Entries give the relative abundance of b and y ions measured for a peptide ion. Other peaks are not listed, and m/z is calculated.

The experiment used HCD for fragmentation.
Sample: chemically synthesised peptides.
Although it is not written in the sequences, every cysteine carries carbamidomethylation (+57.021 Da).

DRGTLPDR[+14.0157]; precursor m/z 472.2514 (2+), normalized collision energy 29
(189.135,490) <y1>
(272.135,60) <b2>
(401.214,100) <y3>
(414.738,999) <y7++>
(514.298,50) <y4>
(543.289,90) <b5>
(615.346,30) <y5>
(640.341,70) <b6>
(672.367,190) <y6>
(755.368,390) <b7>

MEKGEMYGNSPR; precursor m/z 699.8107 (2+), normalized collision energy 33
(175.119,40) <y1>
(261.090,140) <b2>
(272.172,80) <y2>
(359.204,50) <y3>
(389.185,20) <b3>
(446.207,90) <b4>
(473.247,30) <y4>
(530.268,260) <y5>
(569.769,779) <y10++>
(575.249,80) <b5>
(634.290,90) <y11++>
(693.331,330) <y6>
(706.290,30) <b6>
(824.372,350) <y7>
(869.353,20) <b7>
(926.375,10) <b8>
(953.415,170) <y8>
(1010.436,999) <y9>
(1138.531,220) <y10>
(1267.574,50) <y11>

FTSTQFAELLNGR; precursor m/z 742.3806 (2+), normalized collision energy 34
(175.119,100) <y1>
(232.140,170) <y2>
(249.123,430) <b2>
(336.155,20) <b3>
(346.183,330) <y3>
(437.203,30) <b4>
(459.267,360) <y4>
(524.283,10) <y9++>
(565.262,50) <b5>
(572.352,450) <y5>
(701.394,440) <y6>
(712.330,10) <b6>
(772.431,839) <y7>
(919.500,999) <y8>
(1047.558,350) <y9>
(1148.606,200) <y10>
(1235.638,390) <y11>
(1336.686,50) <y12>

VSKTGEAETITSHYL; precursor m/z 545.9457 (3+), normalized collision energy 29
(132.102,50) <y1>
(187.108,100) <b2>
(295.165,110) <y2>
(301.661,10) <b6++>
(310.656,50) <y5++>
(315.203,20) <b3>
(337.179,40) <b7++>
(367.198,70) <y6++>
(401.701,100) <b8++>
(416.250,20) <b4>
(417.721,30) <y7++>
(432.224,240) <y3>
(452.225,100) <b9++>
(508.767,20) <b10++>
(519.256,220) <y4>
(559.290,20) <b11++>
(602.314,180) <b6>
(620.304,999) <y5>
(673.352,140) <b7>
(725.365,70) <y13++>
(733.388,320) <y6>
(752.868,20) <b14++>
(768.881,170) <y14++>
(802.394,180) <b8>
(834.436,280) <y7>
(903.442,220) <b9>
(963.478,30) <y8>
(1016.526,20) <b10>
(1321.627,10) <y12>

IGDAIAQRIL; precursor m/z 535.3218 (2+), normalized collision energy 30
(132.102,40) <y1>
(171.113,150) <b2>
(245.186,30) <y2>
(286.140,330) <b3>
(357.177,420) <b4>
(401.287,90) <y3>
(413.233,100) <b8++>
(469.775,20) <b9++>
(470.261,70) <b5>
(529.346,210) <y4>
(600.383,999) <y5>
(713.467,390) <y6>
(784.504,200) <y7>
(825.458,60) <b8>
(899.531,210) <y8>
(938.542,20) <b9>
(956.552,470) <y9>

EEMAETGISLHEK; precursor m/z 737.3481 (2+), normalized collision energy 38
(147.113,130) <y1>
(259.092,999) <b2>
(276.155,160) <y2>
(390.133,170) <b3>
(413.214,899) <y3>
(461.170,30) <b4>
(526.298,180) <y4>
(613.330,509) <y5>
(726.414,110) <y6>
(783.436,370) <y7>
(884.484,500) <y8>
(1013.526,260) <y9>
(1084.563,260) <y10>
(1215.604,70) <y11>

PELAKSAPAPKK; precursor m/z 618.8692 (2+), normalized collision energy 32
(147.113,190) <y1>
(227.103,999) <b2>
(275.208,90) <y2>
(340.187,519) <b3>
(372.261,470) <y3>
(411.224,290) <b4>
(413.761,60) <y8++>
(443.298,40) <y4>
(505.821,320) <y10++>
(539.319,120) <b5>
(540.350,290) <y5>
(545.816,150) <b11++>
(570.343,180) <y11++>
(611.388,150) <y6>
(626.351,60) <b6>
(697.388,140) <b7>
(698.420,589) <y7>
(794.441,40) <b8>
(826.515,290) <y8>
(865.478,380) <b9>
(897.552,410) <y9>
(1010.636,370) <y10>
(1090.625,50) <b11>
(1139.678,100) <y11>

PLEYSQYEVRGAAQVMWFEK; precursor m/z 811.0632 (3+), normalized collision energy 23
(211.144,333) <b2>
(340.187,333) <b3>
(711.372,166) <y12++>
(964.970,333) <y16++>
(1046.501,500) <y17++>
(1111.023,999) <y18++>
(1167.565,333) <y19++>

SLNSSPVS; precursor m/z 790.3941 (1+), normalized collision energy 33
(201.123,250) <b2>
(205.118,80) <y2>
(302.171,999) <y3>
(315.166,220) <b3>
(389.203,120) <y4>
(402.198,70) <b4>
(489.230,50) <b5>
(586.283,20) <b6>
(685.352,20) <b7>

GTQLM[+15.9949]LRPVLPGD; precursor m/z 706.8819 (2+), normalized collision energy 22
(287.135,20) <b3>
(288.119,999) <y3>
(400.219,20) <b4>
(401.203,90) <y4>
(506.784,10) <b9++>
(547.254,40) <b5>
(563.326,60) <b10++>
(563.818,50) <y10++>
(597.324,80) <y6>
(611.852,40) <b11++>
(627.847,20) <y11++>
(640.363,30) <b12++>
(660.339,30) <b6>
(753.425,60) <y7>
(816.440,80) <b7>
(866.509,50) <y8>
(1012.561,70) <b9>
(1013.545,80) <y9>
(1125.645,609) <b10>
(1126.629,430) <y10>